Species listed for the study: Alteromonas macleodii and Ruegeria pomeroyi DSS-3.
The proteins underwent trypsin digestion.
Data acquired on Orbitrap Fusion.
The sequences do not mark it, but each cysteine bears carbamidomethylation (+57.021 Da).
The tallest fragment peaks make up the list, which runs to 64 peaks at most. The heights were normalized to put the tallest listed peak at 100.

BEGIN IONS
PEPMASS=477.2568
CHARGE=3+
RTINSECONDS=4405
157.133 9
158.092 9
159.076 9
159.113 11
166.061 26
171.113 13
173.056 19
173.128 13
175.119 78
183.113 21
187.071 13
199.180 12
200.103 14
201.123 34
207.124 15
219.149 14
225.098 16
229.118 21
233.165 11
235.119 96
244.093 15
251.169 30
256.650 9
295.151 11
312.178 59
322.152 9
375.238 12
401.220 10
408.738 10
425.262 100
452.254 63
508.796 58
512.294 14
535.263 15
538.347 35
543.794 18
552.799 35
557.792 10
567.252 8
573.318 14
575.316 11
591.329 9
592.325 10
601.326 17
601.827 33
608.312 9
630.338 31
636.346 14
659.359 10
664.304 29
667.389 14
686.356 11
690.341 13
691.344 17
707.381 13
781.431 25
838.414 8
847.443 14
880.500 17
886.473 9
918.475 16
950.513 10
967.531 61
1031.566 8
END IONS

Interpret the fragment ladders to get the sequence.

The 3+ precursor ion, m/z 477.2568, has neutral mass 1428.749 Da.

y ladder as read from the C-terminus, with water plus a proton (19.018) as the base:
y1 175.119: +156.101 = R
y2 312.178: +137.059 = H
y3 425.262: +113.084 = L/I
y4 538.347: +113.085 = L/I
y5 667.389: +129.042 = E
y6 781.431: +114.042 = N
y7 880.500: +99.069 = V
y8 967.531: +87.031 = S
What remains between the final y ion and the whole peptide (MH+)? 462.22 = an unassigned stretch

What the steps support is [gap 462.22]SVNELLHR; they leave the rest open. Any L could be I.

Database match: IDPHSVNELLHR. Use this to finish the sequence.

The gap of 462.22 is IDPH, calculated 462.223.
Calculated mass 1428.747 Da; observed 1428.749 Da.

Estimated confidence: almost certain
Fragment annotation:
  158.092 y1-NH3
  175.119 y1
  201.123 a2
  229.118 b2
  295.151 y2-NH3
  312.178 y2
  322.152 PHS internal
  401.220 y10+++
  425.262 y3
  535.263 PHSVN internal
  538.347 y4
  543.794 y9-H2O++
  552.799 y9++
  592.325 y10-H2O++
  601.326 y10++
  664.304 PHSVNE internal
  667.389 y5
  781.431 y6
  880.500 y7
  950.513 y8-NH3
  967.531 y8